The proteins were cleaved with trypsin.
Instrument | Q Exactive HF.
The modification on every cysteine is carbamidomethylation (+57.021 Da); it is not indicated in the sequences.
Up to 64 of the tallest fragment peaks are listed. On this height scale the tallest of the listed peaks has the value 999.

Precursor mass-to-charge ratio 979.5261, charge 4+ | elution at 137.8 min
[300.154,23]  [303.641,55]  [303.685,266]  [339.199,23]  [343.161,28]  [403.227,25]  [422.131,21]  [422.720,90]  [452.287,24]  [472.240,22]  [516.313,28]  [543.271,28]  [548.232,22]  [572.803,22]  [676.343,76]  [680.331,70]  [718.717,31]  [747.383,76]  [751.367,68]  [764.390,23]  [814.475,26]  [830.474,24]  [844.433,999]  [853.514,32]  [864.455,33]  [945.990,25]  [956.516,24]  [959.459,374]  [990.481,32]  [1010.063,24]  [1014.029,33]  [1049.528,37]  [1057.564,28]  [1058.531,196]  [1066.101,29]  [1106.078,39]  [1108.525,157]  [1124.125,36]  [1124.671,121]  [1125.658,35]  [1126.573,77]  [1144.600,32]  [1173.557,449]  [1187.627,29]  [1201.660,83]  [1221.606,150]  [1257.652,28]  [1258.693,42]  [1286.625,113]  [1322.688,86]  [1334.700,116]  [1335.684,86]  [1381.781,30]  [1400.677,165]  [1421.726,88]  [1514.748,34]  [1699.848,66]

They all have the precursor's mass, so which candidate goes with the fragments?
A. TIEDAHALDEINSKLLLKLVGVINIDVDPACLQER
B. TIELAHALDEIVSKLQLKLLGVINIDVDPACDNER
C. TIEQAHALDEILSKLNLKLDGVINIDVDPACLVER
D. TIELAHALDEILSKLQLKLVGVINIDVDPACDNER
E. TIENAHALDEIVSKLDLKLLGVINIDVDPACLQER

TIEQAHALDEILSKLNLKLDGVINIDVDPACLVER, choice C. Totals of matched b and y ions: 0 for A, 1 for B, 22 for C, 2 for D and 0 for E.

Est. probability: 0.99
Peak assignments:
m/z 403.227: y3
m/z 516.313: y4
m/z 676.343: y5
m/z 747.383: y6
m/z 844.433: y7
m/z 422.720: y7²⁺
m/z 959.459: y8
m/z 1058.531: y9
m/z 1173.557: y10
m/z 1286.625: y11
m/z 1400.677: y12
m/z 472.240: b4
m/z 543.271: b5
m/z 680.331: b6
m/z 751.367: b7
m/z 864.455: b8
m/z 1108.525: b10
m/z 1221.606: b11
m/z 1334.700: b12
m/z 1421.726: b13
m/z 1066.101: b19²⁺
m/z 1201.660: b22²⁺
m/z 300.154: int(ALD)
m/z 343.161: int(NID)